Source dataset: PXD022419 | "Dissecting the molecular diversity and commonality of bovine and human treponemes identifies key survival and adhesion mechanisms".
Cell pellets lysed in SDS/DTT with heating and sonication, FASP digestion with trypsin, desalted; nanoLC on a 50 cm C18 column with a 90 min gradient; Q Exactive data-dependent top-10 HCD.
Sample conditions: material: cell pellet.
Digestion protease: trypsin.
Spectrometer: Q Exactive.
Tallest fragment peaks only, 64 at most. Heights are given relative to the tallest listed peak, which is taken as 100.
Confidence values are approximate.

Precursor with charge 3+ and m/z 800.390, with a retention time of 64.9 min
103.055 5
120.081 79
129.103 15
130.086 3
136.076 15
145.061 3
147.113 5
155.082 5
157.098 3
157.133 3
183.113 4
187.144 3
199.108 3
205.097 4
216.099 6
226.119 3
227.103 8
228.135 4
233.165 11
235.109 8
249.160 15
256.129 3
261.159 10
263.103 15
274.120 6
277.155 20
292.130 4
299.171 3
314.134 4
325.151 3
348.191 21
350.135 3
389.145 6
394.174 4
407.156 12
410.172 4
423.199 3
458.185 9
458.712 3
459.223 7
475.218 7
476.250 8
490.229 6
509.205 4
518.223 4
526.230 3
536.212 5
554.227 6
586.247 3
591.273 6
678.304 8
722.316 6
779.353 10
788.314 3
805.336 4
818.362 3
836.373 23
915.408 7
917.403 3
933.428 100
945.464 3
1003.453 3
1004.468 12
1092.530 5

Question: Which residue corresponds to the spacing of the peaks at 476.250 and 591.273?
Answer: The spacing comes out at 115.023. That corresponds to aspartate (D), residue mass 115.027.

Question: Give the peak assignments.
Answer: {"120.08": "immonium F", "129.10": "y1-H2O", "130.09": "y1-NH3", "136.08": "immonium Y", "145.06": "internal SG", "147.11": "y1", "155.08": "internal PG", "157.10": "internal GV", "199.11": "internal PE-CO", "205.10": "internal GF", "216.10": "internal QS", "226.12": "internal APG", "227.10": "internal PE", "228.14": "internal IN", "235.11": "internal YA", "249.16": "a2", "256.13": "internal PGT", "261.16": "y2", "274.12": "internal SGF-H2O", "277.16": "b2", "292.13": "internal SGF", "299.17": "internal AIN", "314.13": "internal PES", "348.19": "b3", "410.17": "y8-NH3++", "458.19": "internal PGTSD", "458.71": "y9-NH3++", "459.22": "y4-NH3", "476.25": "y4", "518.22": "internal PESGF", "586.25": "internal PGTSDQ", "591.27": "y5", "678.30": "y6", "779.35": "y7", "818.36": "y8-H2O", "836.37": "y8", "915.41": "y9-H2O", "933.43": "y9", "945.46": "b9", "1004.47": "y10", "1092.53": "b10"}

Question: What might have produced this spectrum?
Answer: LYAINPESGFFGVAPGTSDQSNK
Match confidence: firm, 99%
Next best: none

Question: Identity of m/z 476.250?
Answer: The signal at m/z 476.250 corresponds to y4, namely the last 4 residues (QSNK), charge 1+.

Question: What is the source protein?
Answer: Phosphoenolpyruvate carboxykinase [GTP] (pckG, A0AA87NJW4, Treponema medium), residues 301 to 323.